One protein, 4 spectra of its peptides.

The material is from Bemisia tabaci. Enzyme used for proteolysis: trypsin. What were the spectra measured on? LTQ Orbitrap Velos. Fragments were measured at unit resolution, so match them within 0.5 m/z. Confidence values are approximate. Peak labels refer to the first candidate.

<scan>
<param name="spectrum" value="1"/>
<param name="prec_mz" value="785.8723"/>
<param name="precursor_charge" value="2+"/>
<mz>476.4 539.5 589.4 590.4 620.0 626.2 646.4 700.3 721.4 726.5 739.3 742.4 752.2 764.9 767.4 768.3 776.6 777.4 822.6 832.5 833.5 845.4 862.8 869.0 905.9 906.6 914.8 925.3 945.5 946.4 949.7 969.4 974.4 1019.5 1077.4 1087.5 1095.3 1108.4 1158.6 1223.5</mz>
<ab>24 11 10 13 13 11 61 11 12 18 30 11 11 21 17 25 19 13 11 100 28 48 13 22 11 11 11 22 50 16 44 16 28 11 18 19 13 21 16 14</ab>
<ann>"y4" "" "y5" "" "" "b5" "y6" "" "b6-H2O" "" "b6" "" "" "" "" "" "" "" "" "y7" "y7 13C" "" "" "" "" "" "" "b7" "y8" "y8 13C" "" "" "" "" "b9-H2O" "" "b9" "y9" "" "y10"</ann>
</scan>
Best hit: MSEDYIWGLTLDK (very likely, 90%)

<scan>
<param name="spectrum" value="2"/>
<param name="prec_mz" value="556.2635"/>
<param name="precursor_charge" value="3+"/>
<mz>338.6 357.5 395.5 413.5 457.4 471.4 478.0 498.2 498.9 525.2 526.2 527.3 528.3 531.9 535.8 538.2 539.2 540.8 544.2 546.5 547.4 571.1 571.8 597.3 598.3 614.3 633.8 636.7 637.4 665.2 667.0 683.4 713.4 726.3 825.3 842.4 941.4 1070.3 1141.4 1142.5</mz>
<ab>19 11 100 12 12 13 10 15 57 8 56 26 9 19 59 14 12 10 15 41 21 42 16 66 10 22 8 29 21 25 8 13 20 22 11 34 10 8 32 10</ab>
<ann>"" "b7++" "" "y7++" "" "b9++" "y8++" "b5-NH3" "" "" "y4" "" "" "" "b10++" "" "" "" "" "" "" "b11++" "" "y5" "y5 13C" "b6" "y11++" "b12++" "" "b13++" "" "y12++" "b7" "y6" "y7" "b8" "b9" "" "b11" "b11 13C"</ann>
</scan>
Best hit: DGEVNVVEVEAMGYR (near certain, 99%)

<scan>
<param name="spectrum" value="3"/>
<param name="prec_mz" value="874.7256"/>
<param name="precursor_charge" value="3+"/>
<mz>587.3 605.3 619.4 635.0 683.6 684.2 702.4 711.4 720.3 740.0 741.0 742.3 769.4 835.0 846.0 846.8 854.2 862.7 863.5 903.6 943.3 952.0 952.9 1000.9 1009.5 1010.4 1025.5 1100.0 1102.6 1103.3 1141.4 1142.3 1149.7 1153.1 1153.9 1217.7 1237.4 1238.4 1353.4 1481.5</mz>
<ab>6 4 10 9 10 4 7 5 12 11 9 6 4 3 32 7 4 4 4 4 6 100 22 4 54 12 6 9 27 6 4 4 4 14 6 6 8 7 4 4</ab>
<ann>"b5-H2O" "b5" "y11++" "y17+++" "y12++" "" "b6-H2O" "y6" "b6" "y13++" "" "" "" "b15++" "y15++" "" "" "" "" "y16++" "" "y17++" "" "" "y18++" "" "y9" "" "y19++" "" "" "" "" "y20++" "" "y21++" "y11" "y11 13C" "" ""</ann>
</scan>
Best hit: TSETWDPDPDLKPDANESAQSYR (near certain, 99%)

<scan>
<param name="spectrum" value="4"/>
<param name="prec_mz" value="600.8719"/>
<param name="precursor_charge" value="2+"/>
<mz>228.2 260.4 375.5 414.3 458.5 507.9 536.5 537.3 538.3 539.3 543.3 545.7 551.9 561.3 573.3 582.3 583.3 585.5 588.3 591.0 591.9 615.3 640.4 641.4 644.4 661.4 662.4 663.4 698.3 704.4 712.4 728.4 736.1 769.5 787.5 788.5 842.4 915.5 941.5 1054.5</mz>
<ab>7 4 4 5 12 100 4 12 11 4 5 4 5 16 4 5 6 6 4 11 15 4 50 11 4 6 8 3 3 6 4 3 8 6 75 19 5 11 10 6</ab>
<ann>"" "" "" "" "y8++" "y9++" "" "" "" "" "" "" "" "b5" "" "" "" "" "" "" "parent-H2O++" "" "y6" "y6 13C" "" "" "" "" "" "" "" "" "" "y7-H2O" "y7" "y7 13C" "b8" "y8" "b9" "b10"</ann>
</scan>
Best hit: ADVKFPIAVLK (near certain, 99%)

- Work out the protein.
  Nucleoplasmin core domain-containing protein (BEMITA_LOCUS1769, A0A9P0G1L2).

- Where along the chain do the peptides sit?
  MSEDYIWGLTLDK (68-80), TSETWDPDPDLKPDANESAQSYR (83-105), DGEVNVVEVEAMGYR (123-137), ADVKFPIAVLK (138-148).

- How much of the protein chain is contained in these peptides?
  The sequence coverage is 62 of 247 residues, equal to 25%.